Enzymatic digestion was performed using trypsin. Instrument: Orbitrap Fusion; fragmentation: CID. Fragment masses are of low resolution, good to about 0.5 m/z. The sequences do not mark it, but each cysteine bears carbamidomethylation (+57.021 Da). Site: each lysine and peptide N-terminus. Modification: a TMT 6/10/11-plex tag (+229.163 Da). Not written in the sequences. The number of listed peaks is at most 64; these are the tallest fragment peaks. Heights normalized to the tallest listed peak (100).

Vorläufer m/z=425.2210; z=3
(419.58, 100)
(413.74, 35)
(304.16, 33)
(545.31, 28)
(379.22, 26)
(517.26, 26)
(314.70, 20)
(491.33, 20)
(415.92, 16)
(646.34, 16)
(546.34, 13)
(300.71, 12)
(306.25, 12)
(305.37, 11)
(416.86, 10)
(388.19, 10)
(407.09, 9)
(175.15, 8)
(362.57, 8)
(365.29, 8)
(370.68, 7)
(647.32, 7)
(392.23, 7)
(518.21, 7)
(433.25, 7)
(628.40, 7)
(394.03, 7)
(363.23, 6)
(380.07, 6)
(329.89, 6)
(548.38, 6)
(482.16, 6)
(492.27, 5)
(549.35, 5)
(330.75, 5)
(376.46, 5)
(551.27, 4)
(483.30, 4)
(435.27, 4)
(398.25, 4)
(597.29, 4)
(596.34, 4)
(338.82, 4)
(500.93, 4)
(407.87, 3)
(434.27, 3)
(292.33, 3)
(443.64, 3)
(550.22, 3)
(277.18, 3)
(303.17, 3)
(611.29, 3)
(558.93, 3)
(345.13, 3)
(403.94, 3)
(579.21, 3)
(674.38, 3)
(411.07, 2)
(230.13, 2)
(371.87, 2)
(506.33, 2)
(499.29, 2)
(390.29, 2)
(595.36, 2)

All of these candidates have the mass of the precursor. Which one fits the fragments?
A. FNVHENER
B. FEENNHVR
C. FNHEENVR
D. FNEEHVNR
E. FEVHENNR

FNHEENVR, choice C. Matched b and y fragment ions: 5 for A, 5 for B, 12 for C, 6 for D and 4 for E.

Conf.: almost certain
Ions assigned: 175.15: y1 | 314.70: b3 2+ or y5-H2O 2+ | 379.22: b4 2+ | 388.19: y3 | 392.23: y6 2+ | 419.58: precursor-H2O 3+ | 491.33: b2 | 492.27: b2 isotope | 517.26: y4 | 518.21: y4 isotope | 611.29: b3-NH3 | 628.40: b3 | 646.34: y5 | 647.32: y5 isotope